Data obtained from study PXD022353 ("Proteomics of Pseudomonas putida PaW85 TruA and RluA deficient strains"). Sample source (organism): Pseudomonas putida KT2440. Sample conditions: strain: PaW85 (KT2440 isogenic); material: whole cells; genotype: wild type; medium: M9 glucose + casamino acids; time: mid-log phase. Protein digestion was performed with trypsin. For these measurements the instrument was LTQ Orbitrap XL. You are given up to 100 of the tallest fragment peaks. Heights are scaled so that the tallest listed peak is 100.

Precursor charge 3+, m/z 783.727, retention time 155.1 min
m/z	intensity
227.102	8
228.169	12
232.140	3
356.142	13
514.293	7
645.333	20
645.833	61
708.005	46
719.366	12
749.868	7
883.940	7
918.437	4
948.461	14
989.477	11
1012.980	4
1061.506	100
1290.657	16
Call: VKPEELSTYEALADKQWEGR
How sure: fairly confident, 90%
Mods: none
Formula: C104H161N27O35
Calculated mass: 2348.1648 Da
Matched intensity: 64%
Bond coverage: 7 of 19
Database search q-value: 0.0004
Organism: Pseudomonas putida
Observed mass: 2348.159 Da
Order not fixed by the main ion series: V1-K2, L6-L12, D14-E18, G19-R20
Ion assignments: int. PE = 227.102 | b(2) = 228.169 | y(2) = 232.140 | int. PEE = 356.142 | y(18)+++ = 708.005 | y(15)++ = 883.940 | y(7) = 918.437 | y(16)++ = 948.461 | y(8) = 989.477 | y(17)++ = 1012.980 | y(18)++ = 1061.506